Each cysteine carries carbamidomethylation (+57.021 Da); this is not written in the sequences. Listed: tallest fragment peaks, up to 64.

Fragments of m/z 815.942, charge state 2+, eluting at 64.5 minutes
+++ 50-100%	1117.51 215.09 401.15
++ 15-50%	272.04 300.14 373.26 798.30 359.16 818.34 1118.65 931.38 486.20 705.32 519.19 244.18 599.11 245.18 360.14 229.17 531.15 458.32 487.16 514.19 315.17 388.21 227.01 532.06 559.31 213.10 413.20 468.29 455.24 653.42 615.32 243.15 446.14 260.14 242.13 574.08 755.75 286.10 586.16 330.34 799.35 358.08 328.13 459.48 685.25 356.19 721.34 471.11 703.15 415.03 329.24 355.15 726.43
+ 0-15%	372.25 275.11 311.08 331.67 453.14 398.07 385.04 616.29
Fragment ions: 275.11 [y2], 519.19 [y4], 705.32 [y6], 818.34 [y7], 931.38 [y8], 1117.51 [y10], 559.31 [y10^2], 215.09 [b2], 272.04 [b3], 401.15 [b4], 514.19 [b5], 388.21 [y3-H2O], 244.18 [a3], 486.20 [a5], 1118.65 [y10+i]
Suggested sequence: DVGEIGEILGELMKK (confident, 99%)
PTMs: none | Explained intensity: 38% | Bond coverage: 9 of 14 | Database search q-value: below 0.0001 | From protein: Uncharacterized protein YaaN (yaaN, P37535) | Organism: Bacillus subtilis | Order taken from the database: D1-V2, G6-E7, G10-E11, L12-M13

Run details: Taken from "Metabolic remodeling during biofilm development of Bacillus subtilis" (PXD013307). Derived from Bacillus subtilis subsp. subtilis NCIB 3610 = ATCC 6051 = DSM 10. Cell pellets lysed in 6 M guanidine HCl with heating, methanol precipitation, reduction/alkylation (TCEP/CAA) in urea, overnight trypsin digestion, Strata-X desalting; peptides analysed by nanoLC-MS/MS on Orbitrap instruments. Experimental condition: strain: NCIB 3610; material: pellicle biofilm cells; time: 32 h. The peptides result from digestion with trypsin. Fragmentation was done with HCD. Fragment m/z values are accurate only to about 0.5.